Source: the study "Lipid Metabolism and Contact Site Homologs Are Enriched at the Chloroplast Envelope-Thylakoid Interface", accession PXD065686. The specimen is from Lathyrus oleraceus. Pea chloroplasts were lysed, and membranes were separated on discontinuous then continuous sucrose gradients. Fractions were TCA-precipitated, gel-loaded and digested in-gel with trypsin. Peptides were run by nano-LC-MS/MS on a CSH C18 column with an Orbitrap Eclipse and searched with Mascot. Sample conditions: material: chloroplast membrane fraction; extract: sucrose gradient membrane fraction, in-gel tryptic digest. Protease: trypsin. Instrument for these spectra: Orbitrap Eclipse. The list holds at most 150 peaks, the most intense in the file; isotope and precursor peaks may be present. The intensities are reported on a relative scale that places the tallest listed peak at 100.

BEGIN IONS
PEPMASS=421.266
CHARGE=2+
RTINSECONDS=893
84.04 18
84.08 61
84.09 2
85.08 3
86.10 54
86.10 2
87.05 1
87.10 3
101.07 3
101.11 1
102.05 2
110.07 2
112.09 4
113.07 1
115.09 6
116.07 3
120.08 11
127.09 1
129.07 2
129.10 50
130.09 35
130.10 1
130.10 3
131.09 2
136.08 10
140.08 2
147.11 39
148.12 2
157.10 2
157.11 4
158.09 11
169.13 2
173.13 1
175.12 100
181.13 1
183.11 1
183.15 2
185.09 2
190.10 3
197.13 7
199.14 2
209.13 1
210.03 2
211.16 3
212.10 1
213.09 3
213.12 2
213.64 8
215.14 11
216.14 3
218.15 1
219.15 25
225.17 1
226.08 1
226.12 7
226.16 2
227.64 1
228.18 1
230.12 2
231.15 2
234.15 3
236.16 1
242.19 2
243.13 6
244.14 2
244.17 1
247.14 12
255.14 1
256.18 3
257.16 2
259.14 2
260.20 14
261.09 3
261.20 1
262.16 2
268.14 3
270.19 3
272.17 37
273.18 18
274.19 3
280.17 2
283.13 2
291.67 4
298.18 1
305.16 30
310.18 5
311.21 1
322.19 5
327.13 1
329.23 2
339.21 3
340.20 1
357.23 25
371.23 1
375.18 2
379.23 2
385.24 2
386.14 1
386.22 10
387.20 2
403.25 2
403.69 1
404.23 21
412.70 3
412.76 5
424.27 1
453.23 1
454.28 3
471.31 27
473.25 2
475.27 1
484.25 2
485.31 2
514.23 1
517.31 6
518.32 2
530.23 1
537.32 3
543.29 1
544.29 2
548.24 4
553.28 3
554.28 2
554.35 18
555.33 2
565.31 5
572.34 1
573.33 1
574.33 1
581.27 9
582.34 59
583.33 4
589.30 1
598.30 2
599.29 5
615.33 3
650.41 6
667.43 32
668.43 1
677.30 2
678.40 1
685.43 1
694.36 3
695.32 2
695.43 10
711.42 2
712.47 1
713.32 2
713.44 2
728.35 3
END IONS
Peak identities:
mz,ion
147.11,y1 +K
260.20,y2 +I
485.31,y4 +PQ
572.34,y5 +S
685.43,y6 +L
270.19,b2 +RL
357.23,b3 +S
454.28,b4 +P
227.64,b4(2+)
582.34,b5 +Q
291.67,b5(2+)
695.43,b6 +I
129.10,y1-18
130.09,y1-17
242.19,y2-18
371.23,y3-17
339.21,b3-18
340.20,b3-17
565.31,b5-17
678.40,b6-17
329.23,a3
554.35,a5
667.43,a6
412.76,prec-17(2+)
280.17,int. LSP-18
298.18,int. LSP
84.04,immonium Q-17
84.08,immonium K-17
86.10,immonium L/I
101.07,immonium Q
101.11,immonium K
112.09,immonium R-17
85.08,immonium K-17 isotope
87.10,immonium L/I isotope
130.10,y1-18 isotope
131.09,y1-17 isotope
148.12,y1 isotope
261.20,y2 isotope
668.43,a6 isotope
Interpretation: RLSPQIK
Estimated probability: 90%
Molecular formula: C37H68N12O10
Cleavages seen: 6 of 6
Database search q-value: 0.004
Peptide ends: one end was not made by the enzyme
Order not shown by the fragments: none